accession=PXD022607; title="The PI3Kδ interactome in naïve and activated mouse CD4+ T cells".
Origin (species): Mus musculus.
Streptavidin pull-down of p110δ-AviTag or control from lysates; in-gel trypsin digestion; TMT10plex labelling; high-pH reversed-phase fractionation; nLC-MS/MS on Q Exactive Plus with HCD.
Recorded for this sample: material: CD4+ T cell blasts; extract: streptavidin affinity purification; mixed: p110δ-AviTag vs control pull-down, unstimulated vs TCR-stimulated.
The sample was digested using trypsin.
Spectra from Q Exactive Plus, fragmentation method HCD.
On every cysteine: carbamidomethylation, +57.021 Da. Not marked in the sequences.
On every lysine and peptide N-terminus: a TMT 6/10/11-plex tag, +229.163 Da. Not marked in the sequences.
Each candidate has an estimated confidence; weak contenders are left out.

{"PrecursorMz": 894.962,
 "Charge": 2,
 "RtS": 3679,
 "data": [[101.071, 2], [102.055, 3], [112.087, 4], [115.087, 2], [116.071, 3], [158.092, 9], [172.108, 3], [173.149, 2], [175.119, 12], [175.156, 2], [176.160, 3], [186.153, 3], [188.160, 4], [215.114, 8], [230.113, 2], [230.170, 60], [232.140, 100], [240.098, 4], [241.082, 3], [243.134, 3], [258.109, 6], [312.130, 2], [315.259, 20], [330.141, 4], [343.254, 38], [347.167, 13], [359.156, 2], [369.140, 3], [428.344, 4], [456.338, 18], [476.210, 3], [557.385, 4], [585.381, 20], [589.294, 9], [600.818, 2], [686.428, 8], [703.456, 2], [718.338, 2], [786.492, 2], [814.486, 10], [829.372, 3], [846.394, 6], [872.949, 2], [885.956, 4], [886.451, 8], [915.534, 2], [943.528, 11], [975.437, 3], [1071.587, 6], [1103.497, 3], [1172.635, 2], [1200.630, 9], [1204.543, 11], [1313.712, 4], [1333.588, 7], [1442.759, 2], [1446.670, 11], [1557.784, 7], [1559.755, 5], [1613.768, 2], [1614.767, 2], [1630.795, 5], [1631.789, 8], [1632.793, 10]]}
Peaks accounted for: Imm-Q (101.071), Imm-E (102.055), Imm-R-NH3 (112.087), y1-NH3 (158.092), y1 (175.119), y2-NH3 (215.114), int(TQ) (230.113), tag ion (230.170), y2 (232.140), int(QE-H2O) (240.098), int(LE) (243.134), int(QE) (258.109), a1 (315.259), y3-NH3 (330.141), b1 (343.254), y3 (347.167), int(ETQ) (359.156), a2 (428.344), b2 (456.338), y4 (476.210), a3 (557.385), b3 (585.381), y5 (589.294), b4 (686.428), y6 (718.338), a5 (786.492), b5 (814.486), y7-NH3 (829.372), y7 (846.394), prec-H2O^2 (885.956), prec-NH3^2 (886.451), a6 (915.534), b6 (943.528), y8 (975.437), b7 (1071.587), y9 (1103.497), a8 (1172.635), b8 (1200.630), y10 (1204.543), b9 (1313.712), y11 (1333.588), b10 (1442.759), y12 (1446.670), b11 (1557.784)
Putative IDs:
- LLETQEQEIEDGR - 99%
Modified residues: only the fixed ones
Formula: C72[13C]4H126N19[15N]O29
Explained intensity: 87%
Bonds covered: 12 of 12
From protein: Kinesin-like protein KIF15 (Kif15, Q6P9L6)
Protein positions: 1155-1167
Protein's organism: Mus musculus
Precursor neutral mass: 1787.909 Da